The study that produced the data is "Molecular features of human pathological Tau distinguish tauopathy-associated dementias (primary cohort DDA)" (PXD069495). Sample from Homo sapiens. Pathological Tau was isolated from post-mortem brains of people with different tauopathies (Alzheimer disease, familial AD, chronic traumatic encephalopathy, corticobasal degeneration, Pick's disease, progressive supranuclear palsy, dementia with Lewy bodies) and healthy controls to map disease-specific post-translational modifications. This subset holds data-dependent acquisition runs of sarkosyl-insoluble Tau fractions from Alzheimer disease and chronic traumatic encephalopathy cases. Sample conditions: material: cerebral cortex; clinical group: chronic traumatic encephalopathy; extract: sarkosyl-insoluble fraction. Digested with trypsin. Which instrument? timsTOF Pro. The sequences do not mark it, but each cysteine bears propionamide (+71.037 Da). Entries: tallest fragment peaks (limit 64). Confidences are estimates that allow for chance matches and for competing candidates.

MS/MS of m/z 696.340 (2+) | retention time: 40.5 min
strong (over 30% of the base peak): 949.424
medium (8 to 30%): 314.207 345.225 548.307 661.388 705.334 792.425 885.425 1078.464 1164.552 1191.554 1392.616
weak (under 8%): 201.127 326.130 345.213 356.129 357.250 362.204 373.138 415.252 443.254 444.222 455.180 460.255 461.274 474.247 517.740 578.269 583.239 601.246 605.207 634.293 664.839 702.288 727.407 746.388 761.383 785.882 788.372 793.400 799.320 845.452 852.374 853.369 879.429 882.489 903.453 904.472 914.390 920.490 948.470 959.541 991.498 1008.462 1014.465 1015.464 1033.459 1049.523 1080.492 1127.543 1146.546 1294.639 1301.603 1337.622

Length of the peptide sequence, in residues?
It has 12 residues.

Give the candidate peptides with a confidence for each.
TVIEPM(ox)ACDGLR - secure, 99%

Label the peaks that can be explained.
201.127 = b2; 314.207 = b3; 345.225 = y3; 443.254 = b4; 460.255 = y4; 605.207 = internal PM(ox)ACD; 634.293 = y5; 705.334 = y6; 788.372 = y7-CH4SO; 852.374 = y7; 885.425 = y8-CH4SO; 949.424 = y8; 1014.465 = y9-CH4SO; 1015.464 = y9-CH4SO iso1; 1078.464 = y9; 1191.554 = y10
Probably mixed in: EVDEQMLSVQSK [z=2] - 362.204 = y3; 461.274 = y4; 548.307 = y5; 601.246 = b5; 661.388 = y6; 792.425 = y7; 920.490 = y8; 1164.552 = y10